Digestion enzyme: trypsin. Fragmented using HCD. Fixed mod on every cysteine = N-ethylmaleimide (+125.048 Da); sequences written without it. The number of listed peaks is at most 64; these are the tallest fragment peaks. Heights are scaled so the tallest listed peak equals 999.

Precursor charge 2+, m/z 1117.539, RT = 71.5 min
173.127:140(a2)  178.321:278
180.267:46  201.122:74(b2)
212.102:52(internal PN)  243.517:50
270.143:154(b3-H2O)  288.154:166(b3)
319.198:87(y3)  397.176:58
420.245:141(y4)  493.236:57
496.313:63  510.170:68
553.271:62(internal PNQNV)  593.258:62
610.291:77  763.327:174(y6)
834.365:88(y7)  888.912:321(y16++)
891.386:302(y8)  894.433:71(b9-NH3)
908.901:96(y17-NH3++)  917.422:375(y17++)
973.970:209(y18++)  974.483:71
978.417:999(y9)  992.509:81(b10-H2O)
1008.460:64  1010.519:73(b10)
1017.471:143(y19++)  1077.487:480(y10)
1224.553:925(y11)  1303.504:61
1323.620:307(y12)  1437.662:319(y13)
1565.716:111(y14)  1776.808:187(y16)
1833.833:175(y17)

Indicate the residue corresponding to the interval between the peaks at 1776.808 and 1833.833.
Spacing 57.025 -> glycine (G), residue mass 57.021.

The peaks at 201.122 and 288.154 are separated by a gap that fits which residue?
For a gap of 87.032, the match is serine (S), with residue mass 87.032.

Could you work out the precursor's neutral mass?
2233.063 Da, from (m/z − 1.00728) × 2.

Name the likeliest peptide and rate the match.
SLSLGPNQNVFVSGACDTTAK
Conf.: confident

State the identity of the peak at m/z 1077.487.
The peak at m/z 1077.487 belongs to y10, i.e. the last 10 residues (VSGACDTTAK), charge 1+.

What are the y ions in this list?
y3, y4, y6, y7, y8, y9, y10, y11, y12, y13, y14, y16, y17, y18 and y19.

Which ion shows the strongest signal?
m/z: 978.417 | Ion: y9 | Description: the last 9 residues (SGACDTTAK), charge 1+

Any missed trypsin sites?
Missed cleavages: none.